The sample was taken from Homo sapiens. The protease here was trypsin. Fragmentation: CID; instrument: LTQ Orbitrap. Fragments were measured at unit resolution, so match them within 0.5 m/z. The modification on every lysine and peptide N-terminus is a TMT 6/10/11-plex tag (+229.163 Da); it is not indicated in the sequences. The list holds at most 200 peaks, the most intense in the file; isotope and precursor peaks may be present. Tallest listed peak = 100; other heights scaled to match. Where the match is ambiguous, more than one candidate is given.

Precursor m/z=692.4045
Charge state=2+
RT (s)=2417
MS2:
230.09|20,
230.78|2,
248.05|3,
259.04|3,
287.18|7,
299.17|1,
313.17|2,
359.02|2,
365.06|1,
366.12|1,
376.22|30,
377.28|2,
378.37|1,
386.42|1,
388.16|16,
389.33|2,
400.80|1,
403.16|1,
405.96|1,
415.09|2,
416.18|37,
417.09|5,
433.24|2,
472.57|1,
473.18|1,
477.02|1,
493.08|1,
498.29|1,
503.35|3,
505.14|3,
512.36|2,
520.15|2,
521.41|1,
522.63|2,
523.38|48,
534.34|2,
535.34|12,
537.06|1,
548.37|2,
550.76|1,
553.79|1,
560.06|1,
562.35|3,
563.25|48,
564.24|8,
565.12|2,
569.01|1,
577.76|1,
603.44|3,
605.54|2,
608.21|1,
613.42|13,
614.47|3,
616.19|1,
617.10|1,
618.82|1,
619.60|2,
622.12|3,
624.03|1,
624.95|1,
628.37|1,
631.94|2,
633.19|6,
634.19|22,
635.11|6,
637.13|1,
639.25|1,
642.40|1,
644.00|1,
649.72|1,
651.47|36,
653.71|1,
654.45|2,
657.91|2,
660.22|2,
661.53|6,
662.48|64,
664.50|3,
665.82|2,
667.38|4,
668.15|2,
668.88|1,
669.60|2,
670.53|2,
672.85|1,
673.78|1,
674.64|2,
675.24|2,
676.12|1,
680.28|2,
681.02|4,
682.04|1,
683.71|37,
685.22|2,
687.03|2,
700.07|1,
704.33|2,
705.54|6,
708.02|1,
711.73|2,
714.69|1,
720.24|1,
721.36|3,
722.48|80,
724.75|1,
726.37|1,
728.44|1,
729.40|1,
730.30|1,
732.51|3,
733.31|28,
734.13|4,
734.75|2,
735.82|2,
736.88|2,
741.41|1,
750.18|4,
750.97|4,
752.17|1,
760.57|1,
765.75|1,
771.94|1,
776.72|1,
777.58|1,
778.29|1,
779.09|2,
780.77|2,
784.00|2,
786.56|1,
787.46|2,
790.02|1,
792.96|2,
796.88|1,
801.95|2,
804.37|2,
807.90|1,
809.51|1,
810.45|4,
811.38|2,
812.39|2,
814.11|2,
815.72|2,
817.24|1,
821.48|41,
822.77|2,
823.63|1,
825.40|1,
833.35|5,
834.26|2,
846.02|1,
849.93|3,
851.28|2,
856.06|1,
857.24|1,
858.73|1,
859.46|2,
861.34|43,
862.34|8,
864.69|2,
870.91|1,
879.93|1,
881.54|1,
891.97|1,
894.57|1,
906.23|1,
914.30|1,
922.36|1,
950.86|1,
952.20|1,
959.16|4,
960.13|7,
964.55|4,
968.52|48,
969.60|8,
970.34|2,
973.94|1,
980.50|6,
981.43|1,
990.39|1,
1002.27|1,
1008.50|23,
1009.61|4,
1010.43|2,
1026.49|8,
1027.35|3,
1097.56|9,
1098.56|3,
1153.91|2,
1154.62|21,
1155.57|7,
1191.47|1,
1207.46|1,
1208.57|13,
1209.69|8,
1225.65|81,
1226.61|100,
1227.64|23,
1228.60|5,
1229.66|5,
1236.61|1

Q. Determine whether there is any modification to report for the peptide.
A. None.

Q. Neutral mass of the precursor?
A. Taking the proton mass 1.00728 off the m/z and then multiplying by 2 gives 1382.794 Da.

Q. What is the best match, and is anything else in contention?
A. GEFVAQFK
Confidence: very strong, 99%
Other candidates: -

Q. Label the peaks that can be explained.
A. y4 = 722.48; y6 = 968.52; y2 = 523.38; b3 = 563.25; b6 = 861.34; y5 = 821.48; precursor-H2O^2+ = 683.71; b2 = 416.18; y3 = 651.47; y1 = 376.22; b5 = 733.31; b7 = 1008.50; a2 = 388.16; a3 = 535.34; y7 = 1097.56; b3 M+1 = 564.24; y6 M+1 = 969.60; b6 M+1 = 862.34; b1 = 287.18; a7 = 980.50; b2 M+1 = 417.09; b7 M+1 = 1009.61; b5 M+1 = 734.13; y7 M+1 = 1098.56; y1 M+1 = 377.28

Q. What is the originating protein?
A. Proliferation-associated protein 2G4 (PA2G4, Q9UQ80), residues 313 to 320.

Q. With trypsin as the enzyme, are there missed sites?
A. No, none.

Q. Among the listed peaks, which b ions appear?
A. b1, b2, b3, b5, b6 and b7.